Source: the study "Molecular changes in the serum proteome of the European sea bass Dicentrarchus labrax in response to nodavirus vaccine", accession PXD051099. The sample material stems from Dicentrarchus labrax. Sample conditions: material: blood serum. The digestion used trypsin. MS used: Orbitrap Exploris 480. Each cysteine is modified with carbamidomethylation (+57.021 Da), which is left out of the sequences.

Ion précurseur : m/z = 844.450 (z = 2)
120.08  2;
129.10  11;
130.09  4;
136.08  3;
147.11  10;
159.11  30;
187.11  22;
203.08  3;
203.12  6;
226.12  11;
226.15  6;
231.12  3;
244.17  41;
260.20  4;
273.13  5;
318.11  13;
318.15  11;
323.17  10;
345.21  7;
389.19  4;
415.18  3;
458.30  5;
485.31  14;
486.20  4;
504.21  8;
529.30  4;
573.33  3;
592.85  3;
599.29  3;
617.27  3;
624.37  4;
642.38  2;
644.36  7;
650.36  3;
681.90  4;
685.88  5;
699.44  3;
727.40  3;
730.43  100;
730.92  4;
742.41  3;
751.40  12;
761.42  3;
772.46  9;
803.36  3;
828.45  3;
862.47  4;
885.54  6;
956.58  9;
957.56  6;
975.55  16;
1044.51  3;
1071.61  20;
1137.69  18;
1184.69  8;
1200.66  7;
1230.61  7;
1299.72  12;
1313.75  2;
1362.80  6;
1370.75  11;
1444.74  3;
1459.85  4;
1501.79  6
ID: SVMADIDALKADITPK - 99%
PTMs: none; Molecular formula: C73H126N18O25S; Intensity explained: 56%; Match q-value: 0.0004; Source protein: Apolipoprotein A-I (LOC127362115, A0A8P4GDQ8); Protein positions: 105-120; Organism: Dicentrarchus labrax; Precursor neutral mass: 1686.885 Da; Specificity: one end was not made by the enzyme; Order not shown by the fragments: S1-V2
Ion assignments:
120.08  2 <?>;
129.10  11 <y1-H2O>;
130.09  4 <y1-NH3>;
136.08  3 <?>;
147.11  10 <y1>;
159.11  30 <a2>;
187.11  22 <b2>;
203.08  3 <internal MA>;
203.12  6 <internal VM-CO>;
226.12  11 <?>;
226.15  6 <y2-H2O>;
231.12  3 <internal VM>;
244.17  41 <y2>;
260.20  4 <?>;
273.13  5 <?>;
318.11  13 <internal MAD>;
318.15  11 <b3>;
323.17  10 <?>;
345.21  7 <y3>;
389.19  4 <b4>;
415.18  3 <internal ADID>;
458.30  5 <y4>;
485.31  14 <?>;
486.20  4 <b5-H2O>;
504.21  8 <b5>;
529.30  4 <?>;
573.33  3 <y5>;
592.85  3 <y11²⁺>;
599.29  3 <?>;
617.27  3 <?>;
624.37  4 <?>;
642.38  2 <?>;
644.36  7 <y6>;
650.36  3 <y12²⁺>;
681.90  4 <?>;
685.88  5 <y13²⁺>;
699.44  3 <?>;
727.40  3 <?>;
730.43  100 <?>;
730.92  4 <?>;
742.41  3 <?>;
751.40  12 <y14²⁺>;
761.42  3 <?>;
772.46  9 <y7>;
803.36  3 <b8>;
828.45  3 <?>;
862.47  4 <?>;
885.54  6 <y8>;
956.58  9 <y9>;
957.56  6 <?>;
975.55  16 <?>;
1044.51  3 <?>;
1071.61  20 <y10>;
1137.69  18 <?>;
1184.69  8 <y11>;
1200.66  7 <?>;
1230.61  7 <b12>;
1299.72  12 <y12>;
1313.75  2 <?>;
1362.80  6 <?>;
1370.75  11 <y13>;
1444.74  3 <b14>;
1459.85  4 <?>;
1501.79  6 <y14>